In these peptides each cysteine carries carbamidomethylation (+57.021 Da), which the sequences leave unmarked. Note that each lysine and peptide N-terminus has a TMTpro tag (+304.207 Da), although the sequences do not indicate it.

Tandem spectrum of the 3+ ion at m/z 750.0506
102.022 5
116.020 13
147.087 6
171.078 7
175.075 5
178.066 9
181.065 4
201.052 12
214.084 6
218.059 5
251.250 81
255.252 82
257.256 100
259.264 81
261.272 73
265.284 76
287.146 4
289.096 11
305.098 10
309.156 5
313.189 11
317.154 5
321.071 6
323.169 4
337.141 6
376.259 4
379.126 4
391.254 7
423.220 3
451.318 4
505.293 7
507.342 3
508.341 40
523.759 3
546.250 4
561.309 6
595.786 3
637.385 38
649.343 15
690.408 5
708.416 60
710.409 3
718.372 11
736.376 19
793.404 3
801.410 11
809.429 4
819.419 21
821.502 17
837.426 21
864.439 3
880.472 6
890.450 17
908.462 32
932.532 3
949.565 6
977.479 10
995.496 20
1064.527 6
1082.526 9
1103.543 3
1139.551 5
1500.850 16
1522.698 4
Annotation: 313.189 = int(QLA); 451.318 = y1; 505.293 = b2; 508.341 = y2; 637.385 = y3; 649.343 = b4; 690.408 = y4-18; 708.416 = y4; 718.372 = b5-18; 736.376 = b5; 809.429 = a6; 819.419 = b6-18; 821.502 = y5; 837.426 = b6; 880.472 = a7; 890.450 = b7-18; 908.462 = b7; 932.532 = y6-17; 949.565 = y6; 977.479 = b8-18; 995.496 = b8; 1064.527 = b9-18; 1082.526 = b9; 1139.551 = b10; 1522.698 = b13-18
Best hit: AEGSSTASSGCQLAEGK 99%
Error: +0.1 ppm | Matched intensity: 36% | Bond coverage: 14 of 16 | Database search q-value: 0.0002 | Residues whose order the peaks leave open: A1-E2, G3-S4

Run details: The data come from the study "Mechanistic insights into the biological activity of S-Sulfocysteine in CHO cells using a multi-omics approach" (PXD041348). In terms of species, the sample is from Cricetulus griseus. Protein cleavage by trypsin. MS used: timsTOF Pro.